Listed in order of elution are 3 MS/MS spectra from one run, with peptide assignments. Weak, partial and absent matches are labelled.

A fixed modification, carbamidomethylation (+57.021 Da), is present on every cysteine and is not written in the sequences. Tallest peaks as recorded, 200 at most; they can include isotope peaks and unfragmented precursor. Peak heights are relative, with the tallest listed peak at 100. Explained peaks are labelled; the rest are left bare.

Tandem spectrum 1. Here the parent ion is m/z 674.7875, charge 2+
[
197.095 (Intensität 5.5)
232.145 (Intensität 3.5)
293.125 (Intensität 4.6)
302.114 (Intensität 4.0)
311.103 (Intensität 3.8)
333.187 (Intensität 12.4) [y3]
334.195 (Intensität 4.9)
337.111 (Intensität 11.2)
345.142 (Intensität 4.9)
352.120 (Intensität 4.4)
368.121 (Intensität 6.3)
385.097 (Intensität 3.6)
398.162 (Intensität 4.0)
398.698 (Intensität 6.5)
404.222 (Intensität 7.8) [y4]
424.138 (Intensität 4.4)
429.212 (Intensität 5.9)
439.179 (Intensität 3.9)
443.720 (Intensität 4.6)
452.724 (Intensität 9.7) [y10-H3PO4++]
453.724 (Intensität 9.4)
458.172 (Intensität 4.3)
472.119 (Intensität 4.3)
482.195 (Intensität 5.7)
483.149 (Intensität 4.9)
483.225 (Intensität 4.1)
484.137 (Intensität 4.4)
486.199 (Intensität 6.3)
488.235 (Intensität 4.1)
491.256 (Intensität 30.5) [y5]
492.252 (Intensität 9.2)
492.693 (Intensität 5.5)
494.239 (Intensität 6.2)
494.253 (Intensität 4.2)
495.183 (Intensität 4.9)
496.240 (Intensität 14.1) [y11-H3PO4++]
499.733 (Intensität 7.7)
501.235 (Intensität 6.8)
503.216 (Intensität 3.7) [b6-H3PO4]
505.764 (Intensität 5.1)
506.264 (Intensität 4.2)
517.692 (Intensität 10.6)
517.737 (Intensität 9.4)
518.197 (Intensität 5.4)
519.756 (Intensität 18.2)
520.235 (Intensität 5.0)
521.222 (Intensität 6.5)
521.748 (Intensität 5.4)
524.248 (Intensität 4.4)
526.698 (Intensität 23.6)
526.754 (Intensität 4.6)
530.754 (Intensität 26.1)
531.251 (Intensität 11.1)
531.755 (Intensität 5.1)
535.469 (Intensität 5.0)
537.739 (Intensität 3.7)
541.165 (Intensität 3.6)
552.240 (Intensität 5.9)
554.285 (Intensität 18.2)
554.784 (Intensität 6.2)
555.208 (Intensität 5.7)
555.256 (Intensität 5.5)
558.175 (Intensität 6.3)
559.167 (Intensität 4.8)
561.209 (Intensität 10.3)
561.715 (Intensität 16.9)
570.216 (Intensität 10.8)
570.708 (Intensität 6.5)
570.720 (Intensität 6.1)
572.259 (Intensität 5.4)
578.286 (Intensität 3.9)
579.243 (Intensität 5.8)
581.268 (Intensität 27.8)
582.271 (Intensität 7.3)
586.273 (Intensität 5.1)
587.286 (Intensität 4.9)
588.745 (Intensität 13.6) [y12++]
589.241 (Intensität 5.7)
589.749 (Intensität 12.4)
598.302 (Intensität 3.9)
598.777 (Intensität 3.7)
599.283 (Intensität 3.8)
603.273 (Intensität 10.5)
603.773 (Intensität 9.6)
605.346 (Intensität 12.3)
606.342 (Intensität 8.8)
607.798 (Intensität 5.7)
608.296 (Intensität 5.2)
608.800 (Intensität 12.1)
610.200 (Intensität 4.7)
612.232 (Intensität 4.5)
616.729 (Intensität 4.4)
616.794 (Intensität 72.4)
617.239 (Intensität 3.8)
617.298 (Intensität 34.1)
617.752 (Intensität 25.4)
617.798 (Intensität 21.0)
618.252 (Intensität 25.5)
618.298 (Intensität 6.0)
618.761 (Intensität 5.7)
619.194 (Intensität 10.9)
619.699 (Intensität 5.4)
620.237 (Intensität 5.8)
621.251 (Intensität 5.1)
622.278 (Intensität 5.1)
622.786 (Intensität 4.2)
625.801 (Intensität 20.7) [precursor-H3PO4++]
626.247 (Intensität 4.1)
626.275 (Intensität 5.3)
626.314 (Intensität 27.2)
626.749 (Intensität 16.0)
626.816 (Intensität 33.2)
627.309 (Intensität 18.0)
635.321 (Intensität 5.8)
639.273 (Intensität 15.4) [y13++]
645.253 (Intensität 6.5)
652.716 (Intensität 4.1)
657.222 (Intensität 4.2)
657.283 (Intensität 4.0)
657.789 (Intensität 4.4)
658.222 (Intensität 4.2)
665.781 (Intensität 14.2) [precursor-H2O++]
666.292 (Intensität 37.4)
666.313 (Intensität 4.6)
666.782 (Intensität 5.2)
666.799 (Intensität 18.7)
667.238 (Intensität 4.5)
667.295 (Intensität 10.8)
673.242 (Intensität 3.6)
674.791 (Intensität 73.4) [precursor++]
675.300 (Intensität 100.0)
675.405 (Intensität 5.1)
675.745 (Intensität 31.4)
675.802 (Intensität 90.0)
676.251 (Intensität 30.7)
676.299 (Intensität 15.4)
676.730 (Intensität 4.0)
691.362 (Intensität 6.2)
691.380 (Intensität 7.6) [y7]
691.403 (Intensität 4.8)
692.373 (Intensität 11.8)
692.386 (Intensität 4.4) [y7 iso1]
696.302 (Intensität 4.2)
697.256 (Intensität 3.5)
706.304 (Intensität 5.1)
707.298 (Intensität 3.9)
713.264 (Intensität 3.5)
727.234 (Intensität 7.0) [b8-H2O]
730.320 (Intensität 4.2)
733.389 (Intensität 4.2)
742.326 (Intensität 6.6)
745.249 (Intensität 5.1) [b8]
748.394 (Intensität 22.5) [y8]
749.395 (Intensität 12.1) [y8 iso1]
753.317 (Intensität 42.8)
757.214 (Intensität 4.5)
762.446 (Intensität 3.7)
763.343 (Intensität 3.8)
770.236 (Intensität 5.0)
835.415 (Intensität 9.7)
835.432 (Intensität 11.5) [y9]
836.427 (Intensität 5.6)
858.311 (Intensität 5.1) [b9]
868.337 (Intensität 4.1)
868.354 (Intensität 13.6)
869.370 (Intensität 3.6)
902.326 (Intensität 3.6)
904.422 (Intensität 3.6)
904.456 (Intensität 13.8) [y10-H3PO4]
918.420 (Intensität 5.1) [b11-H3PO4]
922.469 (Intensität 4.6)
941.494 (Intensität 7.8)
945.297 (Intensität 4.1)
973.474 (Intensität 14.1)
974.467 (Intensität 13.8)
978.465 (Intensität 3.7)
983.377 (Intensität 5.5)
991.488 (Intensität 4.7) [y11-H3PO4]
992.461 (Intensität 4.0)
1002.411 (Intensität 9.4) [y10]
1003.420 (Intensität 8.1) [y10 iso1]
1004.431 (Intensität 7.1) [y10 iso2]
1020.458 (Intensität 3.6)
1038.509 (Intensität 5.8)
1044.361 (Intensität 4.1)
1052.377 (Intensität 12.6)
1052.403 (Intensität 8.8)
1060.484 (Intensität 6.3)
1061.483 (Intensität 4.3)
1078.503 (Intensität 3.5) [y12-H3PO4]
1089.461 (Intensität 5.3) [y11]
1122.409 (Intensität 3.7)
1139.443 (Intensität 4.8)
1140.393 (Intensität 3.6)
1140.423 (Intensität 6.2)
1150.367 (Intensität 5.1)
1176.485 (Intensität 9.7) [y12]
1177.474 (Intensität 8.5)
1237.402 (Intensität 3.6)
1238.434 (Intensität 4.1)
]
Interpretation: ATSSS(+79.97)SGSLSATGR
ID confidence: fairly confident, 95%
Also possible: n/a
Modified residues: phosphorylation on S5 | Mass error: -4.7 ppm | Cleavages seen: 11 of 13 | Precursor neutral mass: 1347.560 Da

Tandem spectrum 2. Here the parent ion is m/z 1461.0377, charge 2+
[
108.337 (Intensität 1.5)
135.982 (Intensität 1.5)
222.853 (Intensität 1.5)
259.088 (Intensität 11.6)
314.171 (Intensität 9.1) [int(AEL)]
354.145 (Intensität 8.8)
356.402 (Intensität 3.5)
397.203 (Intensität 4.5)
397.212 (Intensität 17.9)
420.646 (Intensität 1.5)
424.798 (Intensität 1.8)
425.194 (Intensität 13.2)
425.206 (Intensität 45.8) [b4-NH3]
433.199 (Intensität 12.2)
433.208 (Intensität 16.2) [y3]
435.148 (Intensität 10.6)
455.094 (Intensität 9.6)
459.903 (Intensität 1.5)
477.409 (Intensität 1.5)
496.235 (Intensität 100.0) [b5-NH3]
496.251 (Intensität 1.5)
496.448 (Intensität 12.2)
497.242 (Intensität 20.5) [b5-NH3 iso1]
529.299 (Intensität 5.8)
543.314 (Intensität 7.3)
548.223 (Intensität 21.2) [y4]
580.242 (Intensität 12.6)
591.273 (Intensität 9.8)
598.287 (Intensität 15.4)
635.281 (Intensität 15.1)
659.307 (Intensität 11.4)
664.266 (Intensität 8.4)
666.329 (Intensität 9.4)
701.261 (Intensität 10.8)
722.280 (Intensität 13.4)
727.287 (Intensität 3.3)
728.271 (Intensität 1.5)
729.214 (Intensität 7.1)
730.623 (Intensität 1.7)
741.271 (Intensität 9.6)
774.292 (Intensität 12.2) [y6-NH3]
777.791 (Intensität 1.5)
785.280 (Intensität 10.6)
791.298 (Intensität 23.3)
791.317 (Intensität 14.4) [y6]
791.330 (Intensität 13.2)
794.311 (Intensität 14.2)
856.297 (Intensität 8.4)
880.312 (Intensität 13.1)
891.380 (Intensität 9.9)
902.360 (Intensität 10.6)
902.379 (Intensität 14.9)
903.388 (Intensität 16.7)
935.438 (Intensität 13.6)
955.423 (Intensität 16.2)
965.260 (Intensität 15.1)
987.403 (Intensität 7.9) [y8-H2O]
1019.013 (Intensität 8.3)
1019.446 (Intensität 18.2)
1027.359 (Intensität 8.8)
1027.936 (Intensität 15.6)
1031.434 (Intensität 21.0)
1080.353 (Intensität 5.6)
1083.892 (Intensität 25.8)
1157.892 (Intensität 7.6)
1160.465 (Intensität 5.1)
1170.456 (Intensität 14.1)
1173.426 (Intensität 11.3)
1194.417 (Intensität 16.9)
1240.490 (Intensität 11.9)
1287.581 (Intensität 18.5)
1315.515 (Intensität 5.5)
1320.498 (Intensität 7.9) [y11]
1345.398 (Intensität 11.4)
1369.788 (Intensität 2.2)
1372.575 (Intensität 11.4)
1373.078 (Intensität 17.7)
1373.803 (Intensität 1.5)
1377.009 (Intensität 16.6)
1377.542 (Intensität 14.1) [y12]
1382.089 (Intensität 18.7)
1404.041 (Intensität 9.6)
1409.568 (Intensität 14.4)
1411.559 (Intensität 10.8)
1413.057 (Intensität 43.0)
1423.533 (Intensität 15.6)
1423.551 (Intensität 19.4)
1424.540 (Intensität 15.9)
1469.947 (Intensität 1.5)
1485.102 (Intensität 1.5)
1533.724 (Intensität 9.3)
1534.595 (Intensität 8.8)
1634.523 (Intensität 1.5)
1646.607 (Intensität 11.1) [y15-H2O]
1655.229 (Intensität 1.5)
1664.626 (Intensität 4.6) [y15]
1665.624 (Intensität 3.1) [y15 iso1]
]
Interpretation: QAELAY(+79.97)NEEEDGDGGEEDVQDDEER
ID confidence: fairly confident, 90%
Also possible: n/a
Modified residues: phosphorylation on Y6 | Mass error: -2.4 ppm | Cleavages seen: 6 of 24 | Precursor neutral mass: 2920.061 Da

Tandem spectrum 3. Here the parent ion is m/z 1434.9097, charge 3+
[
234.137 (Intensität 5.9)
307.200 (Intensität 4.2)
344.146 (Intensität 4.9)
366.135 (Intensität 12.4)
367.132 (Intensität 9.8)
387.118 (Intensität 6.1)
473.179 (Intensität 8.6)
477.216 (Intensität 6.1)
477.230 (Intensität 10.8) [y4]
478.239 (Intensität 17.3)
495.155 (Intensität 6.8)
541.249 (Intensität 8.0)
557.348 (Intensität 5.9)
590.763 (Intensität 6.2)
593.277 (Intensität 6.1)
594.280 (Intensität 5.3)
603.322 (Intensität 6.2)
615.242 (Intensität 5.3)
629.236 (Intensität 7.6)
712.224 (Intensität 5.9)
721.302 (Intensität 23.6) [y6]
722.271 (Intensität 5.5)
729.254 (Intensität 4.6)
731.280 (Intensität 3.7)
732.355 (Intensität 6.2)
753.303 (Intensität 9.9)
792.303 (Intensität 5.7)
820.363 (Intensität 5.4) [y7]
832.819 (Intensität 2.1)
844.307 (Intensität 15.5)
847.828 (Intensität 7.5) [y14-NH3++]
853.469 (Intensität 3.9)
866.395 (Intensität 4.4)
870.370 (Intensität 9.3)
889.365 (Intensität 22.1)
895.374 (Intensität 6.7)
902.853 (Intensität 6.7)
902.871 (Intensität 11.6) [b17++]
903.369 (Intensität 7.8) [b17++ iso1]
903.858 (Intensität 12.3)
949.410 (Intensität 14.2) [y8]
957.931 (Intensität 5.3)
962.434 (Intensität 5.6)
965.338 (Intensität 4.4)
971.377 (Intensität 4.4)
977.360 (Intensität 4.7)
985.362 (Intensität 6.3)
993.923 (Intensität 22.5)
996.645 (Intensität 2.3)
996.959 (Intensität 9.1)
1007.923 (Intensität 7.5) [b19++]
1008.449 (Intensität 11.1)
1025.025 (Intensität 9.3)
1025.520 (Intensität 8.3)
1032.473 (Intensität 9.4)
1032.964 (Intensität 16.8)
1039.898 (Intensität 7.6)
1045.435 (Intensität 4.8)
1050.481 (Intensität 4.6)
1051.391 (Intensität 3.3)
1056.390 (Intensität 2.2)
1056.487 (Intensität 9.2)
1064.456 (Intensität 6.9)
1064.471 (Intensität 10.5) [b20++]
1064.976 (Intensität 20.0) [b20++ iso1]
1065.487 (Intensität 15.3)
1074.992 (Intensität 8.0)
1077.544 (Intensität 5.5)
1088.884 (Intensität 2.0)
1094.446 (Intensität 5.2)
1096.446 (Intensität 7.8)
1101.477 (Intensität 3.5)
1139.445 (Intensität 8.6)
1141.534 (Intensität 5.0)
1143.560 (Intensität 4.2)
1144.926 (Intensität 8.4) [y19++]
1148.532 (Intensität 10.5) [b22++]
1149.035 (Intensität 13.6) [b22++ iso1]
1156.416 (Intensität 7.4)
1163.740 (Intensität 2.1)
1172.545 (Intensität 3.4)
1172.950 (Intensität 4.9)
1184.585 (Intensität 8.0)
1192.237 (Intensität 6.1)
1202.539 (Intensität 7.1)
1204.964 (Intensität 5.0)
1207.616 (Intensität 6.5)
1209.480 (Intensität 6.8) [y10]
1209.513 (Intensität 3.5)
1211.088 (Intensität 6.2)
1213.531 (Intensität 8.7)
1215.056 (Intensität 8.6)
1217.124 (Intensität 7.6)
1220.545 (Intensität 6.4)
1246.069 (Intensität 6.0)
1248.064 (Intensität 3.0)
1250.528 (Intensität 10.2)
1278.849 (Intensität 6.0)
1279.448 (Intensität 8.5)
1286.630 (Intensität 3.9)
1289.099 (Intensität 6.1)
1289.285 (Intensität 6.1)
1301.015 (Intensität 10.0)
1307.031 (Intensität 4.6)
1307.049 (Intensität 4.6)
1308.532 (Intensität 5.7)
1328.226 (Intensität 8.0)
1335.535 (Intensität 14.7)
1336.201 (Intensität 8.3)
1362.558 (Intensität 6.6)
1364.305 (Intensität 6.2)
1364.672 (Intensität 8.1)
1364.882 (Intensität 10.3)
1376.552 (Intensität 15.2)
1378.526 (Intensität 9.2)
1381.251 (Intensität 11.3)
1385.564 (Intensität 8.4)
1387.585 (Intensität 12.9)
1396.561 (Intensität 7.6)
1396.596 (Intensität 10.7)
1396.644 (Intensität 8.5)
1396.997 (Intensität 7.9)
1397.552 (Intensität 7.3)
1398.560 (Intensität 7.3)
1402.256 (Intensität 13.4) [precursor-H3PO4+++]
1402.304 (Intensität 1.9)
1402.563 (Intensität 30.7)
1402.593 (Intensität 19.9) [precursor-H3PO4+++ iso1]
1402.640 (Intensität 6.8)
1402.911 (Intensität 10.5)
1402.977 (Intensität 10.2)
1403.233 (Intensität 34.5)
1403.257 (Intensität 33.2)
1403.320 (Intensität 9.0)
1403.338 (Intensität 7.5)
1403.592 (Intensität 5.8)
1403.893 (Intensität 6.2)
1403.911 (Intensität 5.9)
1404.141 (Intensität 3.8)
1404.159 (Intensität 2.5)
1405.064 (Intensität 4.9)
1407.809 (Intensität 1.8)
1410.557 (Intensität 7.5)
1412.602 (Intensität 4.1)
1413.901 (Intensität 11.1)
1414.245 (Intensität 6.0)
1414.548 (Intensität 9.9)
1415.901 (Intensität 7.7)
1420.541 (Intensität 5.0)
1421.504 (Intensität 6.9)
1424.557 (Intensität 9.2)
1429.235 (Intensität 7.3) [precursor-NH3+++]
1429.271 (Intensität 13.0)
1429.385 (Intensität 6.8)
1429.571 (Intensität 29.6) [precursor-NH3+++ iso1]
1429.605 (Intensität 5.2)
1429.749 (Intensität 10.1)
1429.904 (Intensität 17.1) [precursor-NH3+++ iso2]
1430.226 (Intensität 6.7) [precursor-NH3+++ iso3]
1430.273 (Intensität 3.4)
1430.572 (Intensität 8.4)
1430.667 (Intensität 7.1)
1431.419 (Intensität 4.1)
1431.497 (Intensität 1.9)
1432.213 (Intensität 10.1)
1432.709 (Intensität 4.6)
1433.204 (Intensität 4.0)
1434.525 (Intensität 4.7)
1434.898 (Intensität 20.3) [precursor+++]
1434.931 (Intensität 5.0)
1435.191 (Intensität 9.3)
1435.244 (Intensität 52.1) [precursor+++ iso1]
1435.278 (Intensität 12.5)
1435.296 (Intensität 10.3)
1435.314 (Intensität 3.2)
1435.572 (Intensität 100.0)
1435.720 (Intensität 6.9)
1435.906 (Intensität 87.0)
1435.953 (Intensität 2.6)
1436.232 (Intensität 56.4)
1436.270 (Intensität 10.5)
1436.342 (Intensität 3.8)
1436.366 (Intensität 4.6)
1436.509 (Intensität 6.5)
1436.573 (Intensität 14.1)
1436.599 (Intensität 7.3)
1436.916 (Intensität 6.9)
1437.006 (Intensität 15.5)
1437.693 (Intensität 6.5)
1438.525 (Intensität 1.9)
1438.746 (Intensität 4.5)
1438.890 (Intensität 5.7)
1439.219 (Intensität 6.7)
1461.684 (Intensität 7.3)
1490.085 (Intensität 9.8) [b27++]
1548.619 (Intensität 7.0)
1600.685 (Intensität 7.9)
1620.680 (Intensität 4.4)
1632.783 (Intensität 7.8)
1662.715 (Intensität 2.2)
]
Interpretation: (+42.01)-AGEGDQQDAAHNM(+15.99)GNHLPLLPAES(+79.97)EEEDEMEVEDQDSK
ID confidence: tentative, 55%
Also possible: n/a
Precursor neutral mass: 4301.707 Da

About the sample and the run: The sample was obtained from Homo sapiens. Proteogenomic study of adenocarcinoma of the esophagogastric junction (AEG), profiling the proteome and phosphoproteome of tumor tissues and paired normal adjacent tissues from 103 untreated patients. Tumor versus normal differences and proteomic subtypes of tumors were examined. The protease here was trypsin. Recorded on autoflex.